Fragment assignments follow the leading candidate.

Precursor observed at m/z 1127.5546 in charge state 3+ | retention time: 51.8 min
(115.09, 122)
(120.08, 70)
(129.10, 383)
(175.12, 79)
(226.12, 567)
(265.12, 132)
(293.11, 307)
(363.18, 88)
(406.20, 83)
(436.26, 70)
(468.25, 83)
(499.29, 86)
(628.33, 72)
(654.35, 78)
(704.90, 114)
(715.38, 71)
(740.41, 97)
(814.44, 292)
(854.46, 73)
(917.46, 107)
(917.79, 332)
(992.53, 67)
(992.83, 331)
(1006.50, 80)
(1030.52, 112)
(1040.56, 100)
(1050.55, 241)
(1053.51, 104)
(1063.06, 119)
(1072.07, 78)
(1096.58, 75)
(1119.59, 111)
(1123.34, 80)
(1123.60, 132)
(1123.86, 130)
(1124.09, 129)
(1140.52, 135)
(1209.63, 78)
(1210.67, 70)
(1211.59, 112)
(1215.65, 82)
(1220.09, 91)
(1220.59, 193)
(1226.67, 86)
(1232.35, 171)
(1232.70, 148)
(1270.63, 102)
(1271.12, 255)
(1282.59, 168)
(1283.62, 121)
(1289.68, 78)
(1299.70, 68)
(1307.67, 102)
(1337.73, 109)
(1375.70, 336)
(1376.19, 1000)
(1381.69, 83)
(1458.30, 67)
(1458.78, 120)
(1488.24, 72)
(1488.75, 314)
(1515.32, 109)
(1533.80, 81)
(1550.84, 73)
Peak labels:
mz,ion
175.12,y(1)
363.18,y(3)
1140.52,y(11)
1282.59,y(13)
1381.69,y(14)
1220.09,y(25) 2+
1270.63,y(26) 2+
1375.70,y(28) 2+
1488.24,y(30) 2+
293.11,b(2)
406.20,b(3)
1053.51,y(22)-H2O 2+
1211.59,y(25)-NH3 2+
265.12,a(2)
1220.59,y(25) 2+ 13C
Rank 1: EYLPQPLTGEELSAAIESAVAASGATSMKDMGR
Est. probability: 60%
Not ruled out: none

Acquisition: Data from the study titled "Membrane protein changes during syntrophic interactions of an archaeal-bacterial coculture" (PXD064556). The study covers Nitratidesulfovibrio vulgaris str. Hildenborough and Methanococcus maripaludis S2. The sample: material: whole cells; medium: CCMA medium, anaerobic, 37 °C; time: stationary phase. Enzyme: trypsin. Fragment spectra were generated by HCD and measured on Orbitrap Exploris 480.